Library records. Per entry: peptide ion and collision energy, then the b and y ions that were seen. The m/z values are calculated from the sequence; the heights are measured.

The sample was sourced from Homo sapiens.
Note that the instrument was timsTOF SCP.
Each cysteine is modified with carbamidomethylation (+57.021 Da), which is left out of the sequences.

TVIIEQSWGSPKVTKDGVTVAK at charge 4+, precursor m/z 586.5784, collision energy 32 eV
201.123 = 20 (b2), 218.150 = 30 (y2), 314.207 = 36 (b3), 317.218 = 55 (y3), 409.243 = 37 (y8^2+), 418.266 = 40 (y4), 427.292 = 47 (b4), 459.766 = 43 (y9^2+)
509.301 = 49 (y10^2+), 517.334 = 21 (y5), 556.334 = 35 (b5), 573.348 = 63 (y11^2+), 574.356 = 16 (y6), 621.874 = 100 (y12^2+), 665.390 = 50 (y13^2+), 684.393 = 6 (b6)
689.383 = 11 (y7), 693.901 = 24 (y14^2+), 713.390 = 26 (b13^2+), 763.914 = 39 (b14^2+), 771.425 = 18 (b7), 786.941 = 58 (y15^2+), 817.478 = 19 (y8), 827.962 = 46 (b15^2+)
830.457 = 41 (y16^2+), 885.475 = 27 (b16^2+), 894.486 = 54 (y17^2+), 918.525 = 25 (y9), 959.007 = 75 (y18^2+), 1015.549 = 17 (y19^2+), 1017.594 = 17 (y10), 1145.689 = 23 (y11)

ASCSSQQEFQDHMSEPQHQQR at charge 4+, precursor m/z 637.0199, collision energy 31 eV
348.680 = 39 (y5^2+), 397.207 = 75 (y6^2+), 431.236 = 48 (y3), 461.728 = 100 (y7^2+), 505.244 = 9 (y8^2+), 568.295 = 29 (y4), 570.764 = 63 (y9^2+), 639.294 = 49 (y10^2+)
696.354 = 34 (y5), 696.807 = 56 (y11^2+), 760.837 = 37 (y12^2+), 793.406 = 35 (y6), 834.371 = 64 (y13^2+), 898.892 = 49 (y14^2+), 922.449 = 26 (y7), 962.921 = 75 (y15^2+)
1009.481 = 28 (y8), 1070.467 = 75 (y17^2+), 1140.521 = 54 (y9)

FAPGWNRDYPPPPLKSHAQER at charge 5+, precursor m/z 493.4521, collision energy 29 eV
364.178 = 48 (y6^2+), 428.225 = 62 (y7^2+), 503.257 = 28 (y4), 533.294 = 66 (y9^2+), 559.266 = 23 (b5), 581.820 = 100 (y10^2+), 630.346 = 57 (y11^2+), 640.316 = 22 (y5)
678.873 = 40 (y12^2+), 727.348 = 81 (y6), 855.443 = 55 (y7), 968.527 = 35 (y8), 1107.501 = 33 (b9)

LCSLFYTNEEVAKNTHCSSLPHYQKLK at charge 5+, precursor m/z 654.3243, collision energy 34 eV
260.197 = 47 (y2), 274.122 = 47 (b2), 361.154 = 100 (b3), 388.292 = 43 (y3), 457.266 = 67 (y7^2+), 474.238 = 9 (b4), 516.350 = 41 (y4), 621.307 = 45 (b5)
679.414 = 23 (y5), 680.856 = 45 (y11^2+), 799.909 = 53 (y13^2+), 816.473 = 47 (y6), 856.930 = 39 (y14^2+), 913.525 = 9 (y7), 920.978 = 59 (y15^2+)

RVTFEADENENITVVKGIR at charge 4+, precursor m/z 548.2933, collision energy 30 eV
345.224 = 47 (y3), 357.224 = 27 (b3), 473.319 = 100 (y4), 504.293 = 51 (b4), 564.840 = 49 (y10^2+), 621.862 = 50 (y11^2+), 633.336 = 41 (b5), 653.289 = 45 (b11^2+)
671.456 = 30 (y6), 686.383 = 41 (y12^2+), 704.373 = 34 (b6), 743.897 = 53 (y13^2+), 819.400 = 26 (b7), 885.588 = 7 (y8)

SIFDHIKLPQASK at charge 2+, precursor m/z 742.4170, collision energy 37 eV
234.145 = 100 (y2), 305.182 = 46 (y3), 530.293 = 23 (y5), 600.278 = 62 (b5), 713.362 = 30 (b6), 771.472 = 19 (y7)

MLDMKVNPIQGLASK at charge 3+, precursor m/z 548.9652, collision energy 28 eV
234.145 = 31 (y2), 245.132 = 70 (b2), 305.182 = 64 (y3), 360.159 = 34 (b3), 407.245 = 34 (y8^2+), 418.266 = 43 (y4), 475.287 = 57 (y5), 577.848 = 46 (y11^2+)
603.346 = 100 (y6), 643.368 = 45 (y12^2+), 700.882 = 30 (y13^2+), 716.430 = 37 (y7), 718.363 = 38 (b6), 757.424 = 48 (y14^2+), 813.483 = 20 (y8), 832.406 = 40 (b7)
927.526 = 24 (y9), 1026.594 = 50 (y10)

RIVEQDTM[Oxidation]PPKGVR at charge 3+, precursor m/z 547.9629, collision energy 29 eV
270.192 = 32 (b2), 313.685 = 100 (b5^2+), 327.208 = 59 (y6^2+), 369.261 = 41 (b3), 459.304 = 23 (y4), 498.303 = 84 (b4), 556.357 = 24 (y5), 626.362 = 27 (b5)
653.409 = 54 (y6), 741.389 = 22 (b6), 800.445 = 64 (y7)

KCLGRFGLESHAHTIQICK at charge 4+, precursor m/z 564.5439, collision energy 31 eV
289.133 = 45 (b2), 307.143 = 63 (y2), 402.217 = 37 (b3), 420.228 = 41 (y3), 450.242 = 100 (y7^2+), 485.761 = 73 (y8^2+), 531.282 = 84 (b9^2+), 548.286 = 45 (y4)
554.290 = 10 (y9^2+), 574.798 = 45 (b10^2+), 597.806 = 75 (y10^2+), 615.340 = 18 (b5), 643.327 = 42 (b11^2+), 661.370 = 82 (y5), 678.846 = 54 (b12^2+), 747.375 = 17 (b13^2+)
747.380 = 24 (y13^2+), 762.408 = 39 (b6), 762.418 = 37 (y6), 797.899 = 68 (b14^2+), 854.441 = 52 (b15^2+), 899.477 = 17 (y7), 970.514 = 17 (y8), 1107.573 = 59 (y9)

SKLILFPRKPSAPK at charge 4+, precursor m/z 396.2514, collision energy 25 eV
244.166 = 82 (y2), 329.218 = 98 (b3), 440.772 = 100 (y8^2+), 442.302 = 79 (b4), 478.308 = 10 (b8^2+), 499.287 = 35 (y5), 514.306 = 43 (y9^2+), 555.386 = 8 (b5)
570.848 = 76 (y10^2+), 627.382 = 92 (y6), 627.390 = 24 (y11^2+), 880.536 = 32 (y8)

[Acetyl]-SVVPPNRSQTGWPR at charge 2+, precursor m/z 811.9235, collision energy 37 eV
229.118 = 97 (b2), 272.172 = 97 (y2), 328.187 = 100 (b3), 515.273 = 46 (y4), 744.379 = 54 (y6), 831.411 = 81 (y7), 879.468 = 75 (b8), 1007.527 = 33 (b9)
1101.555 = 33 (y9), 1108.575 = 84 (b10), 1165.596 = 14 (b11)

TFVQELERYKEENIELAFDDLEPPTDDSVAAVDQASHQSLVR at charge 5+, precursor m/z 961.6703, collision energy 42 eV
249.123 = 37 (b2), 274.187 = 31 (y2), 370.214 = 48 (y6^2+), 387.271 = 100 (y3), 449.249 = 44 (y8^2+), 474.303 = 16 (y4), 476.250 = 27 (b4), 513.278 = 48 (y9^2+)
570.791 = 71 (y10^2+), 602.362 = 56 (y5), 605.293 = 32 (b5), 620.326 = 76 (y11^2+), 691.363 = 73 (y13^2+), 739.421 = 40 (y6), 776.886 = 26 (b12^2+), 826.453 = 7 (y7)
833.907 = 56 (b13^2+), 847.420 = 32 (b7), 890.449 = 30 (b14^2+), 899.440 = 40 (y17^2+), 949.964 = 31 (y18^2+), 998.490 = 40 (y19^2+), 1011.513 = 44 (b16^2+), 1025.549 = 93 (y9)
1047.016 = 56 (y20^2+), 1047.031 = 49 (b17^2+), 1111.538 = 18 (y21^2+), 1140.576 = 49 (y10)

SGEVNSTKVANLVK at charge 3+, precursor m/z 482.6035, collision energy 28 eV
274.103 = 92 (b3), 359.265 = 46 (y3), 386.258 = 32 (y7^2+), 402.198 = 20 (b8^2+), 436.782 = 37 (y8^2+), 473.308 = 7 (y4), 537.319 = 100 (y10^2+), 544.345 = 31 (y5)
586.854 = 52 (y11^2+), 643.414 = 21 (y6), 651.375 = 25 (y12^2+), 679.886 = 48 (y13^2+), 771.509 = 34 (y7), 803.389 = 13 (b8), 872.556 = 34 (y8), 902.458 = 42 (b9)
959.588 = 16 (y9), 973.495 = 31 (b10), 1073.631 = 13 (y10)

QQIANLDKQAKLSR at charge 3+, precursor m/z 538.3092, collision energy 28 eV
257.124 = 56 (b2), 262.151 = 61 (y2), 370.208 = 61 (b3), 375.235 = 79 (y3), 415.764 = 66 (y7^2+), 473.277 = 86 (y8^2+), 503.330 = 66 (y4), 520.280 = 21 (b9^2+)
529.819 = 53 (y9^2+), 555.289 = 22 (b5), 574.367 = 32 (y5), 586.841 = 97 (y10^2+), 622.359 = 100 (y11^2+), 668.373 = 30 (b6), 678.902 = 12 (y12^2+), 702.426 = 26 (y6)
742.931 = 24 (y13^2+), 783.400 = 39 (b7), 830.521 = 68 (y7), 945.548 = 37 (y8), 1058.632 = 22 (y9)